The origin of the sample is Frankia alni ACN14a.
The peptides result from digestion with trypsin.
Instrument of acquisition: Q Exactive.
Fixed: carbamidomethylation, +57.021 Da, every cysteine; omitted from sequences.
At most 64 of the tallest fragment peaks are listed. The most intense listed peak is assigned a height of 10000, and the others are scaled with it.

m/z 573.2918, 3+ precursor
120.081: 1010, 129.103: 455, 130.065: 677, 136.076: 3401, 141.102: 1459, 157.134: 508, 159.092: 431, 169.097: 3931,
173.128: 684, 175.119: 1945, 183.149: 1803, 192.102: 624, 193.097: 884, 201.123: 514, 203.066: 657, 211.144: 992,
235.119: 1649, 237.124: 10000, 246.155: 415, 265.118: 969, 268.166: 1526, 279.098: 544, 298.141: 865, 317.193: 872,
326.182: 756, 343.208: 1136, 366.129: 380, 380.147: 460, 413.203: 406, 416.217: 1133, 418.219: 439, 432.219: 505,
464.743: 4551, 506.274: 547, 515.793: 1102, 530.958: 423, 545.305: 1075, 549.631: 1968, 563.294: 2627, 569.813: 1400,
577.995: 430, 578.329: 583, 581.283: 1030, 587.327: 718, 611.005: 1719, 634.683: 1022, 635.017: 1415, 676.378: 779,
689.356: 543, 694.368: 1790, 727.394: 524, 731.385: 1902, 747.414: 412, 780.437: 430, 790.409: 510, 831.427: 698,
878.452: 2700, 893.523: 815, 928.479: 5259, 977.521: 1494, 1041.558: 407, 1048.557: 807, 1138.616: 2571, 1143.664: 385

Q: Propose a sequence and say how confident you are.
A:
#1 TYDSLPLPHLYWGR (probable, 90%)

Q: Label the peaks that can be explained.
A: 175.119 y1+ | 418.219 y3+ | 581.283 y4+ | 694.368 y5+ | 831.427 y6+ | 416.217 y6++ | 928.479 y7+ | 464.743 y7++ | 1041.558 y8+ | 1138.616 y9+ | 569.813 y9++ | 265.118 b2+ | 380.147 b3+ | 237.124 a2+ | 173.128 internal SL-CO | 183.149 internal LP-CO | 201.123 internal SL | 203.066 internal DS | 211.144 internal LP | 235.119 internal PH | 279.098 internal YD | 366.129 internal YDS | 413.203 internal DSLP | 136.076 immonium Y | 159.092 immonium W